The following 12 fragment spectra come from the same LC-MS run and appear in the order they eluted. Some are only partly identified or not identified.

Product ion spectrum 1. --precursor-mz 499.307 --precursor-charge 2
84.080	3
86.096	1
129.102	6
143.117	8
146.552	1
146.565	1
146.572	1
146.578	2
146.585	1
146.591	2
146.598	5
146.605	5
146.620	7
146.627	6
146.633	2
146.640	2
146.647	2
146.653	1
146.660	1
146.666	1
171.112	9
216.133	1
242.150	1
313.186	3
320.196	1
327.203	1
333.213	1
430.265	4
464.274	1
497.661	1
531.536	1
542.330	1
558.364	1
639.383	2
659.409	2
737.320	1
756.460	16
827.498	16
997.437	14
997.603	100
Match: AVAPTKPSKV
Estimated probability: 99%
Next best: none found
Residues whose order the peaks leave open: A1-V2, S8-V10
Explained peaks:
84.08 imm K-17
143.12 a2
171.11 b2
242.15 b3
313.19 int. KPS
327.20 int. PTK
333.21 y3
430.27 y4
558.36 y5
639.38 int. PTKPSK
659.41 y6
756.46 y7
827.50 y8
997.60 prec

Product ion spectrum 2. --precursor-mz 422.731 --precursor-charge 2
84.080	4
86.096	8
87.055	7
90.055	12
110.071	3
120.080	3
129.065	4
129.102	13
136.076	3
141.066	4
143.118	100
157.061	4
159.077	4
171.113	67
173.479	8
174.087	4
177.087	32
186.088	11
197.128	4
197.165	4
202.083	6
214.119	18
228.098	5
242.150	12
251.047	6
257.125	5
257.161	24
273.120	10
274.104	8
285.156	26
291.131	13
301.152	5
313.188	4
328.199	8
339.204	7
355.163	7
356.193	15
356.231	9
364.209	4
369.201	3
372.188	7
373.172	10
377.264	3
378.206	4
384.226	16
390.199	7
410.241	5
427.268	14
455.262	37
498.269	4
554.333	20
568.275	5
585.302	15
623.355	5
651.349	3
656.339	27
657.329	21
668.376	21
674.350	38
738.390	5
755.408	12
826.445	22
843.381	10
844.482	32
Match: AVAGGVVNSA
Estimated probability: 98%
Next best: none found
Residues whose order the peaks leave open: A1-V2
Explained peaks:
87.06 imm N
90.06 y1
129.07 int. AG
143.12 a2
159.08 y2-18
171.11 b2
174.09 int. NS-28
177.09 y2
186.09 int. AGG
202.08 int. NS
214.12 int. VN
242.15 b3
273.12 y3-18
274.10 y3-17
285.16 int. VAGG
291.13 y3
301.15 int. VNS
313.19 int. VVN
328.20 a5
356.19 b5
372.19 y4-18
373.17 y4-17
390.20 y4
427.27 a6
455.26 b6
554.33 b7
585.30 y7-18
651.35 b8-17
656.34 y8-18
657.33 y8-17
668.38 b8
674.35 y8
738.39 b9-17
755.41 b9

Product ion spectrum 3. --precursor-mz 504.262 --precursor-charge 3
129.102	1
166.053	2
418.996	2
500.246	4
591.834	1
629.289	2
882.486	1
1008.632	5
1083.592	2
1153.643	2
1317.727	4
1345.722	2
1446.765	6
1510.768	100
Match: RLDDEIGRKVYM[+15.9949]
Estimated probability: 90%
Next best: none found
Residues whose order the peaks leave open: R1-D4, I6-K9
Explained peaks:
166.05 y1
500.25 b4
591.83 b10(2+)
629.29 b5
882.49 y7
1083.59 b9
1317.73 a11
1345.72 b11
1510.77 prec

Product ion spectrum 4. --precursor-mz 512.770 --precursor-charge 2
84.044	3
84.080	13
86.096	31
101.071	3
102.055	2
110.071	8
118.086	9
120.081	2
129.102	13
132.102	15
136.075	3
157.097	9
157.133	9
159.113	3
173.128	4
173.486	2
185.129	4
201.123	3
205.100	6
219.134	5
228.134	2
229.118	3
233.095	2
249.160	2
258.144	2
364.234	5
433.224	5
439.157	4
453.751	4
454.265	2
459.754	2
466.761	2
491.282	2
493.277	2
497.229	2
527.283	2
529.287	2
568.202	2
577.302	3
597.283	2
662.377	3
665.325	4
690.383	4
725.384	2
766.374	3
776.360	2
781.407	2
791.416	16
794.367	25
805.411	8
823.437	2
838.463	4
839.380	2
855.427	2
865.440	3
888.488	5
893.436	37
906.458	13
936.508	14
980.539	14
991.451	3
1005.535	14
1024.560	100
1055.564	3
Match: LLHEGDEVL
Estimated probability: 85%
Next best: none found
Residues whose order the peaks leave open: L1-H3, G5-D6
Explained peaks:
84.04 imm E-18
86.10 imm L/I
102.06 imm E
110.07 imm H
132.10 y1
364.23 b3
439.16 int. HEGD
493.28 b4
665.33 b6
766.37 a7
776.36 b7-18
794.37 b7
865.44 a8
893.44 b8

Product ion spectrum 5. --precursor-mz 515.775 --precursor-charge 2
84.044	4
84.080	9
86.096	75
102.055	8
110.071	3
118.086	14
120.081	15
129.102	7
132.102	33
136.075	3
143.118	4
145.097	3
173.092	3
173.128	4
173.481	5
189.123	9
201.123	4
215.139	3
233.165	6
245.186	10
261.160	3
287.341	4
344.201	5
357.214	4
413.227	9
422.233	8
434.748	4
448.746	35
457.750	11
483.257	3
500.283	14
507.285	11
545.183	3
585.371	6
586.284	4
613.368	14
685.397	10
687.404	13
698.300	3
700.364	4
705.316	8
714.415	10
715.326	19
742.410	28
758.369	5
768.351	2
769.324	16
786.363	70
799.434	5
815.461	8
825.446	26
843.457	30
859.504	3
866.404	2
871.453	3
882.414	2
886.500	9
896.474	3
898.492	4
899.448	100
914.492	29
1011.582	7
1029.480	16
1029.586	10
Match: KLDDNEALI
Estimated probability: 90%
Next best: none found
Residues whose order the peaks leave open: K1-D3, D4-N5
Explained peaks:
84.04 imm E-18
84.08 imm K-17
86.10 imm L/I
102.06 imm E
132.10 y1
245.19 y2
357.21 b3
586.28 b5
698.30 b6-17
715.33 b6
758.37 a7
768.35 b7-18
786.36 b7
871.45 a8
882.41 b8-17
899.45 b8
Likely interfering peptide: RLTELETAV/2 at m/z 516.29, with y1 118.09, y2 189.12, b4 500.28, b5 613.37, b6 742.41, b7 843.46, b8 914.49

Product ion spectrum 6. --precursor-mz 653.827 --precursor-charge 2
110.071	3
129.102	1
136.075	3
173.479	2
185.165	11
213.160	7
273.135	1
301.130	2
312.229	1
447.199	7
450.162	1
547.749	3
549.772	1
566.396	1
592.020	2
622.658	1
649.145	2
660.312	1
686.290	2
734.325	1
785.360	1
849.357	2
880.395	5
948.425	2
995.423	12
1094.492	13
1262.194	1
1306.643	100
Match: VLVDGYNVHYGA
Estimated probability: 90%
Next best: none found
Residues whose order the peaks leave open: V1-L2, G5-Y6, N7-V8, H9-A12
Explained peaks:
110.07 imm H
136.08 imm Y
185.17 a2
213.16 b2
312.23 b3
447.20 y4
450.16 int. DGYN
547.75 y10(2+)
660.31 y6
880.40 y8
995.42 y9
1094.49 y10
1306.64 prec

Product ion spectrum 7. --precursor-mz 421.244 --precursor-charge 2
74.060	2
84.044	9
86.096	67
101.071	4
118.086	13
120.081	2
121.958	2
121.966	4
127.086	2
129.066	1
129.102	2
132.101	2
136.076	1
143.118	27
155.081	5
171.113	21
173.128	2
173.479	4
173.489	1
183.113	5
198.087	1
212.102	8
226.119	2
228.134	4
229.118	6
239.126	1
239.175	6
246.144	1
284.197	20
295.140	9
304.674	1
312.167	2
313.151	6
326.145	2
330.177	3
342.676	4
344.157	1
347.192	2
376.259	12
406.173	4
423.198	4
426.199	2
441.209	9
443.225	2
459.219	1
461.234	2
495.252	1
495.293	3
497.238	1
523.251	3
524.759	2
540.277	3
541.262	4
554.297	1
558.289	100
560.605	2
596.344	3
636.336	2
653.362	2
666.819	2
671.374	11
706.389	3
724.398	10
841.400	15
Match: GLLPGGTQV
Estimated probability: 95%
Next best: none found
Residues whose order the peaks leave open: G1-L2
Explained peaks:
74.06 imm T
84.04 imm Q-17
86.10 imm L/I
101.07 imm Q
118.09 y1
127.09 int. PG-28
143.12 a2
155.08 int. PG
171.11 b2
212.10 int. PGG
228.13 y2-18
229.12 y2-17
246.14 y2
284.20 b3
313.15 int. PGGT
344.16 int. GGTQ
347.19 y3
441.21 int. PGGTQ
443.23 y5-18
461.23 y5
495.29 b6
540.28 y6-18
541.26 y6-17
558.29 y6
596.34 b7
653.36 y7-18
671.37 y7
706.39 b8-18
724.40 b8

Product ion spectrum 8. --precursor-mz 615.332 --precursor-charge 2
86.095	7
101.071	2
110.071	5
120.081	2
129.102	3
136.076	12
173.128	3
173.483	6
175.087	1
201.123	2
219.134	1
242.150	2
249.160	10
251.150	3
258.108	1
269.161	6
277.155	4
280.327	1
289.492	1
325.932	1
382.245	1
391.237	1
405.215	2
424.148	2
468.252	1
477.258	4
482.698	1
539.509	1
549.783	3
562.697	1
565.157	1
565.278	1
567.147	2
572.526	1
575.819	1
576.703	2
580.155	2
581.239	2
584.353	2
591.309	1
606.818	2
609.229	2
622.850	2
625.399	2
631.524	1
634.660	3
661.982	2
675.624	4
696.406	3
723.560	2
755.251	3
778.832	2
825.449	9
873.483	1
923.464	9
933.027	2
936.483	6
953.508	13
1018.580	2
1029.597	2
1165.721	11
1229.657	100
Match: YLQENSLLHL
Estimated probability: 98%
Next best: none found
Residues whose order the peaks leave open: Y1-L2, N5-L7
Explained peaks:
86.10 imm L/I
101.07 imm Q
110.07 imm H
136.08 imm Y
249.16 a2
251.15 y2-18
269.16 y2
277.16 b2
382.25 y3
405.22 b3
468.25 y8-18(2+)
477.26 y8(2+)
549.78 b9(2+)
606.82 prec-17(2+)
696.41 y6
825.45 y7
936.48 y8-17
953.51 y8
1229.66 prec

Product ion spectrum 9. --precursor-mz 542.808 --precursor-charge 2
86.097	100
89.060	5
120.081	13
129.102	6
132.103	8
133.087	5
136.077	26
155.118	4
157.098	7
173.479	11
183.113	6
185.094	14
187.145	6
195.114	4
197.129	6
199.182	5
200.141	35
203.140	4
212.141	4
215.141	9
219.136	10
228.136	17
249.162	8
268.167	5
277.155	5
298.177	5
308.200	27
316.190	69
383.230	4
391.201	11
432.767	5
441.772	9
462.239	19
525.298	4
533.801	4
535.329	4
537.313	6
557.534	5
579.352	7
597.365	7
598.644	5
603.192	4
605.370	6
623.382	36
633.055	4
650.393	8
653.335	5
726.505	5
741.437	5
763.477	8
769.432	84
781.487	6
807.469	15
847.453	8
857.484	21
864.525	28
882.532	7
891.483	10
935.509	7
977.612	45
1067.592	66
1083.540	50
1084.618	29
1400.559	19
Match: NIYAPPLPSL
Estimated probability: 95%
Next best: none found
Residues whose order the peaks leave open: N1-I2, P5-L7
Explained peaks:
86.10 imm L/I
132.10 y1
136.08 imm Y
157.10 int. PS-28
185.09 int. PS
195.11 int. PP
200.14 a2
219.14 y2
228.14 b2
249.16 int. IY-28
277.16 int. IY
298.18 y3-18
308.20 int. PPL
316.19 y3
391.20 b3
462.24 b4
533.80 prec-18(2+)
605.37 y6-18
623.38 y6
741.44 a7
769.43 b7
857.48 y8
935.51 b9-18
1084.62 prec

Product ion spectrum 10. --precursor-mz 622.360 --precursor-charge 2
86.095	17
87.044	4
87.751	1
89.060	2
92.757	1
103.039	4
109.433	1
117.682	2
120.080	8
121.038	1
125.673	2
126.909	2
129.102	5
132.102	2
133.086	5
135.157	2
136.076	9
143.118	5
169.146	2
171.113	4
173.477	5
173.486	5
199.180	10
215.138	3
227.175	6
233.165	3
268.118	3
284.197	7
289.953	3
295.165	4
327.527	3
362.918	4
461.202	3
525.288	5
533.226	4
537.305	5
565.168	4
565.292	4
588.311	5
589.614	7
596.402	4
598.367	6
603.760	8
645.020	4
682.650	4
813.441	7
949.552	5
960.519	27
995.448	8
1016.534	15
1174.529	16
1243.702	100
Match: GLLFGKIGYYL
Estimated probability: 85%
Next best: none found
Residues whose order the peaks leave open: G1-L2, F4-Y9
Explained peaks:
86.10 imm L/I
120.08 imm F
132.10 y1
136.08 imm Y
143.12 a2
171.11 b2
284.20 b3
295.17 y2
537.31 y9(2+)
598.37 b6-18
949.55 b9
960.52 y8
1243.70 prec

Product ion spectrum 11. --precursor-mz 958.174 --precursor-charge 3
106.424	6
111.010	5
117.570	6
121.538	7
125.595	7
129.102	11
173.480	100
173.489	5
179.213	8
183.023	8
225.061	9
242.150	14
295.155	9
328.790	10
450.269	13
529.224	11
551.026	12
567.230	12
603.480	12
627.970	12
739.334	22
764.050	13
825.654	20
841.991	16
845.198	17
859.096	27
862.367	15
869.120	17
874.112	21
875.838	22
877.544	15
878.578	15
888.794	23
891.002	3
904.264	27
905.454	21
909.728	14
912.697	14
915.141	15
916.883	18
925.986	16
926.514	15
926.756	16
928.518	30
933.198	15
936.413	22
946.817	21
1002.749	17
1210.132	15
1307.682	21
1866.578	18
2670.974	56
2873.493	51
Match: no reliable match

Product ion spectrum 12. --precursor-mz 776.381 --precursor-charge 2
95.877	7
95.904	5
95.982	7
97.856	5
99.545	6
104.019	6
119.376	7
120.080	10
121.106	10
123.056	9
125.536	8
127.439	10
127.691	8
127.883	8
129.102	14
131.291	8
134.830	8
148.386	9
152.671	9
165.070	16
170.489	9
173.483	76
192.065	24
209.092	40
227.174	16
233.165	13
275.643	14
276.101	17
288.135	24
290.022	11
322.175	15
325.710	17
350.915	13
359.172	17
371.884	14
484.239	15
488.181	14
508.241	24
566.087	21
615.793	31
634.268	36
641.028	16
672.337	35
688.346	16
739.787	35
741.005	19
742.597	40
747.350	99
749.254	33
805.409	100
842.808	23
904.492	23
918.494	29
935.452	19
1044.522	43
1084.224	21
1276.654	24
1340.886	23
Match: no confident match

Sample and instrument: Sample from Homo sapiens. Sample details: run type: fraction series; strain: SK-N-MC expressing HLA-A*02:01; material: cells; health: Ewing sarcoma; treatment: untreated; extract: HLA class I peptides (bb7.2 immunoprecipitation); fraction: 9. Protease digestion: not performed. Measured on Orbitrap Fusion.